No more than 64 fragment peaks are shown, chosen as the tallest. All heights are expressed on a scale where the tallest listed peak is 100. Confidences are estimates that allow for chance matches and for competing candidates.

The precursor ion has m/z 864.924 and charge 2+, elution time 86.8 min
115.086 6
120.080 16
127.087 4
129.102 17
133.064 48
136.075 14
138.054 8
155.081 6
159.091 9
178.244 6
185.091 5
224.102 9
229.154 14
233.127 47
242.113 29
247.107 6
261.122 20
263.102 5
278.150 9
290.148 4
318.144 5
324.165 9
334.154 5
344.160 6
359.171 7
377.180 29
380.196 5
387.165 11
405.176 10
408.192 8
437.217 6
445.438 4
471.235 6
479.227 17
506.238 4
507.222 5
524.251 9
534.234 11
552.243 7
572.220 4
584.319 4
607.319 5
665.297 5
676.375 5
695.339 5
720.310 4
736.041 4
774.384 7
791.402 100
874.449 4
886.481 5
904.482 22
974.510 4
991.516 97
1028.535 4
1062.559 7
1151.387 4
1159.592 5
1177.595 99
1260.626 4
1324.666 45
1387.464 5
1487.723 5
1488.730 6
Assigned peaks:
607.319: y5+
791.402: y7+ +PS
904.482: y8+ +L
991.516: y9+ +S
1177.595: y10+ +W
1324.666: y11+ +F
1487.723: y12+ +Y
242.113: b3+ +SGP
405.176: b4+ +Y
552.243: b5+ +F
886.481: y8-H2O+
1159.592: y10-H2O+
224.102: b3-H2O+
387.165: b4-H2O+
534.234: b5-H2O+
720.310: b6-H2O+
377.180: a4+
524.251: a5+
127.087: int. GP-CO
155.081: int. GP
185.091: int. PS
233.127: int. PY-CO
261.122: int. PY
318.144: int. GPY
334.154: int. FW
408.192: int. PYF
120.080: Imm-F
136.075: Imm-Y
159.091: Imm-W
1488.730: y12+ M+1
Sequence: SGPYFWSLPSRFLGD, 0.99
Theoretical neutral mass: 1727.8308 Da; Share of listed intensity explained: 71%; Bond coverage: 7 of 14; Protein match: Basement membrane-specific heparan sulfate proteoglycan core protein (HSPG2, P98160); Protein positions: 986-1000; Species: Homo sapiens; Observed mass: 1727.833 Da

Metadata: The material is from Homo sapiens. The sample: material: tumor tissue; clinical group: clear cell renal cell carcinoma; extract: HLA class II peptides (Tü39 and L243 immunoprecipitation). A protease was not used on the sample before the peptides were measured. MS instrument: LTQ Orbitrap | fragmentation: HCD.